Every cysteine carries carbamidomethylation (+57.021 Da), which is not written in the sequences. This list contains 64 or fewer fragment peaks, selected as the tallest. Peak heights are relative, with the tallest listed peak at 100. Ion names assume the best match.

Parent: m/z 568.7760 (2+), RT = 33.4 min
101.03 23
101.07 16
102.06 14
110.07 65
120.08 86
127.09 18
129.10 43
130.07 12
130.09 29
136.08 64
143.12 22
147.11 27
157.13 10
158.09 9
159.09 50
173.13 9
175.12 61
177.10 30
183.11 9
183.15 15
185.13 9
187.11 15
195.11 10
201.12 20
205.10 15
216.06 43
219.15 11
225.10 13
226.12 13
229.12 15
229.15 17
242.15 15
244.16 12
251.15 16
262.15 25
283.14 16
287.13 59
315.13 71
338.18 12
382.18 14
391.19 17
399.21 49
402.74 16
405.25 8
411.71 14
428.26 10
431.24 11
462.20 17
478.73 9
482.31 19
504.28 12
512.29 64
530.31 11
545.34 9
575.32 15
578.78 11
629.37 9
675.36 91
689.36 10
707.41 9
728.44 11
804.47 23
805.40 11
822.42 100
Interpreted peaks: 822.42: y6; 675.36: y5; 120.08: imm F; 315.13: b3; 110.07: imm H; 136.08: imm Y; 512.29: y4; 175.12: y1; 287.13: a3; 399.21: y3; 216.06: b2; 262.15: y2; 101.03: b1; 462.20: b4; 251.15: internal LH; 411.71: y6++; 382.18: y3-NH3; 225.10: internal HS; 338.18: y5++; 805.40: y6-NH3; 158.09: y1-NH3
Best candidate: [+43.0058]-GDVFYLHSR (0.99)
Modified residues: carbamylation on the N-terminus
Molecular formula: C51H73N15O15
Share of listed intensity explained: 57%
Cleavages seen: 8 of 8
Protein: ATP synthase F(1) complex subunit alpha, mitochondrial (ATP5F1A, P25705)
Position in protein: 339-347
Organism: Homo sapiens
Observed mass: 1135.537 Da

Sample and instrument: Taxon: Homo sapiens. Sample conditions: run type: fraction series; strain: MHCC97H; material: cells; health: hepatocellular carcinoma; method: Q Exactive, data-dependent LC-MS/MS. Which fragmentation method? HCD.